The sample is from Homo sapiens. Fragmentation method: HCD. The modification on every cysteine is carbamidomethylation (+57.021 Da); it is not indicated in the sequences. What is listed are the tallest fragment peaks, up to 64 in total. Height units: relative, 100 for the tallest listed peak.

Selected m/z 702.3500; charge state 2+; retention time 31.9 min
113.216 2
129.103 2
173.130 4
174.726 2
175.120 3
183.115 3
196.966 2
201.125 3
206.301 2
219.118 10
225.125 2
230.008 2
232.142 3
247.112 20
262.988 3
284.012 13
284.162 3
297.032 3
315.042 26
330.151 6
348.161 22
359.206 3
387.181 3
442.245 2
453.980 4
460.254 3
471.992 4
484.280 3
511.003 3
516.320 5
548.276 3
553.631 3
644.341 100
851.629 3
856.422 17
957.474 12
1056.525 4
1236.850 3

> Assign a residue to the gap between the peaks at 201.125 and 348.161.
The difference is 147.036, which corresponds to methionine (M) with oxidation, residue mass 147.035.

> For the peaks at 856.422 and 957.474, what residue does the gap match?
The peaks are 101.052 apart, matching threonine (T) with residue mass 101.048.

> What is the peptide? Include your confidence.
SIM[Oxidation]VTPDPSTPSR (0.99)

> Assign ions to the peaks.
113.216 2 ?
129.103 2 ?
173.130 4 a2
174.726 2 ?
175.120 3 y1
183.115 3 b2-H2O
196.966 2 ?
201.125 3 b2
206.301 2 ?
219.118 10 internal M[Oxidation]V-CO
225.125 2 ?
230.008 2 ?
232.142 3 ?
247.112 20 internal M[Oxidation]V
262.988 3 ?
284.012 13 ?
284.162 3 b3-CH4SO
297.032 3 ?
315.042 26 ?
330.151 6 b3-H2O
348.161 22 b3
359.206 3 y3
387.181 3 ?
442.245 2 y4-H2O
453.980 4 ?
460.254 3 y4
471.992 4 ?
484.280 3 b5-CH4SO
511.003 3 ?
516.320 5 ?
548.276 3 b5
553.631 3 ?
644.341 100 y6
851.629 3 ?
856.422 17 y8
957.474 12 y9
1056.525 4 ?
1236.850 3 ?

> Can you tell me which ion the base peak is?
m/z 644.341 is assigned as y6, that is, the last 6 residues (PSTPSR), charge 1+.